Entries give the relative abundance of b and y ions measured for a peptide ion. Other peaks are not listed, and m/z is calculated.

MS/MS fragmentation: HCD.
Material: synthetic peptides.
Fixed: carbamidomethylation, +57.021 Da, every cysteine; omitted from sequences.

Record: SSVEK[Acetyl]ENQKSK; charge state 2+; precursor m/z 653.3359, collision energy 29
	147.11: 60 y_1
	175.07: 23 b_2
	234.14: 43 y_2
	274.14: 15 b_3
	362.24: 22 y_3
	403.18: 6 b_4
	452.25: 22 y_7^2+
	490.30: 5 y_4
	516.77: 32 y_8^2+
	566.30: 100 y_9^2+
	573.29: 11 b_5
	604.34: 37 y_5
	609.82: 34 y_10^2+
	702.33: 6 b_6
	733.38: 52 y_6
	816.37: 5 b_7
	903.49: 70 y_7
	944.43: 4 b_8
	1032.53: 79 y_8
	1131.60: 23 y_9

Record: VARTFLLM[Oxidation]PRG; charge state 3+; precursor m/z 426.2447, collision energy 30
	165.10: 6 y_3^2+
	171.11: 1 b_2
	232.14: 2 y_2
	238.62: 3 y_4^2+
	288.17: 5 b_5^2+
	295.16: 8 y_5^2+
	327.21: 6 b_3
	329.19: 100 y_3
	344.71: 4 b_6^2+
	401.25: 1 b_7^2+
	428.26: 6 b_4
	476.23: 79 y_4
	553.81: 8 y_9^2+
	575.33: 63 b_5
	589.31: 95 y_5
	688.41: 76 b_6
	801.50: 24 b_7
	849.47: 2 y_7

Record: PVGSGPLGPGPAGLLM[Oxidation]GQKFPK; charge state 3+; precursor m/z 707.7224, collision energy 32
	147.11: 13 y_1
	197.13: 54 b_2
	244.17: 100 y_2
	254.15: 33 b_3
	341.18: 16 b_4
	352.71: 2 y_6^2+
	391.23: 36 y_3
	398.20: 16 b_5
	426.23: 6 y_7^2+
	482.77: 14 y_8^2+
	495.26: 6 b_6
	519.33: 13 y_4
	539.31: 4 y_9^2+
	567.82: 10 y_10^2+
	603.34: 1 y_11^2+
	608.34: 16 b_7
	651.87: 24 y_12^2+
	665.36: 27 b_8
	680.38: 12 y_13^2+
	704.41: 34 y_6
	728.90: 68 y_14^2+
	757.41: 63 y_15^2+
	762.41: 2 b_9
	813.96: 6 y_16^2+
	819.44: 44 b_10
	851.44: 30 y_7
	862.48: 34 y_17^2+
	890.99: 23 y_18^2+
	934.51: 8 y_19^2+
	939.50: 5 b_20^2+
	963.02: 44 y_20^2+
	964.53: 29 y_8
	987.53: 6 b_12
	1012.55: 9 y_21^2+
	1044.55: 27 b_13
	1077.61: 7 y_9
	1134.63: 22 y_10
	1157.63: 14 b_14
	1205.67: 8 y_11
	1270.72: 9 b_15
	1302.72: 11 y_12
	1359.75: 9 y_13
	1417.75: 1 b_16
	1456.80: 15 y_14
	1513.82: 7 y_15
	1626.90: 1 y_16

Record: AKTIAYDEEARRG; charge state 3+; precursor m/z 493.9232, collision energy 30
	200.14: 12 b_2
	230.14: 2 y_4^2+
	294.66: 1 y_5^2+
	301.19: 3 b_3
	359.19: 10 y_6^2+
	498.23: 4 y_8^2+
	533.75: 17 y_9^2+
	590.29: 24 y_10^2+
	640.82: 100 y_11^2+
	704.86: 1 y_12^2+

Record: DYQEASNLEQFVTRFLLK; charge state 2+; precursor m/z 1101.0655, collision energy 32
	147.11: 49 y_1
	260.20: 67 y_2
	279.10: 48 b_2
	373.28: 17 y_3
	407.16: 100 b_3
	536.20: 93 b_4
	607.24: 25 b_5
	676.45: 22 y_5
	777.50: 61 y_6
	833.47: 28 y_14^2+
	876.57: 47 y_7
	921.39: 18 b_8
	962.02: 29 y_16^2+
	1023.63: 93 y_8
	1043.55: 19 y_17^2+
	1151.69: 66 y_9
	1280.74: 86 y_10
	1393.82: 48 y_11
	1594.90: 23 y_13

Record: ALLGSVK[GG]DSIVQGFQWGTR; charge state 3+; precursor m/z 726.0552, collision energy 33
	175.12: 11 y_1
	185.13: 52 b_2
	276.17: 5 y_2
	298.21: 10 b_3
	333.19: 22 y_3
	355.23: 5 b_4
	442.27: 3 b_5
	490.24: 2 y_8^2+
	519.27: 39 y_4
	539.78: 2 y_9^2+
	599.35: 6 b_11^2+
	647.33: 26 y_5
	794.39: 22 y_6
	818.42: 10 y_13^2+
	851.42: 100 y_7
	898.50: 3 b_8
	922.49: 9 b_16^2+
	939.98: 6 y_16^2+
	979.47: 72 y_8
	985.53: 9 b_9
	996.52: 4 y_17^2+
	1078.54: 41 y_9
	1098.62: 12 b_10
	1191.63: 7 y_10
	1197.68: 3 b_11
	1278.66: 7 y_11
	1393.69: 12 y_12

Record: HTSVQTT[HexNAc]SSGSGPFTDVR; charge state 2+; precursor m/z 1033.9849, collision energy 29
	175.12: 9 y_1
	239.11: 79 b_2
	274.19: 100 y_2
	326.15: 8 b_3
	425.21: 12 b_4
	553.27: 18 b_5
	654.32: 6 b_6
	734.38: 5 y_6
	791.40: 9 y_7
	914.93: 9 y_16^2+
	935.46: 7 y_9
	1022.49: 19 y_10
	1109.52: 22 y_11
	1413.65: 8 y_12
	1828.86: 7 y_16

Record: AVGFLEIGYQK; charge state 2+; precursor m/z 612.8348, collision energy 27
	147.11: 6 y_1
	171.11: 57 b_2
	228.13: 26 b_3
	275.17: 7 y_2
	375.20: 12 b_4
	425.74: 5 y_7^2+
	438.23: 8 y_3
	488.29: 6 b_5
	495.26: 32 y_4
	499.27: 3 y_8^2+
	527.78: 3 y_9^2+
	577.32: 4 y_10^2+
	608.34: 28 y_5
	617.33: 5 b_6
	730.41: 2 b_7
	737.38: 42 y_6
	850.47: 55 y_7
	997.54: 11 y_8
	1054.56: 100 y_9

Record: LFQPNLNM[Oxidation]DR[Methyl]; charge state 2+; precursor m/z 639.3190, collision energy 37
	189.13: 100 y_1
	261.16: 44 b_2
	304.16: 17 y_2
	389.22: 9 b_3
	445.21: 17 y_7^2+
	451.20: 8 y_3
	565.24: 31 y_4
	678.32: 17 y_5
	792.37: 21 y_6
	889.42: 81 y_7
	1017.48: 5 y_8
	1089.50: 3 b_9

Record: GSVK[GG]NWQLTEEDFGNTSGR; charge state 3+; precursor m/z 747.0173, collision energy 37
	145.06: 5 b_2
	175.12: 27 y_1
	232.14: 9 y_2
	244.13: 4 b_3
	319.17: 15 y_3
	420.22: 22 y_4
	486.27: 13 b_4
	534.26: 21 y_5
	591.28: 82 y_6
	600.31: 9 b_5
	738.35: 100 y_7
	751.35: 5 b_12^2+
	786.39: 5 b_6
	853.38: 55 y_8
	982.42: 44 y_9
	1111.47: 25 y_10
	1212.51: 29 y_11
	1325.60: 12 y_12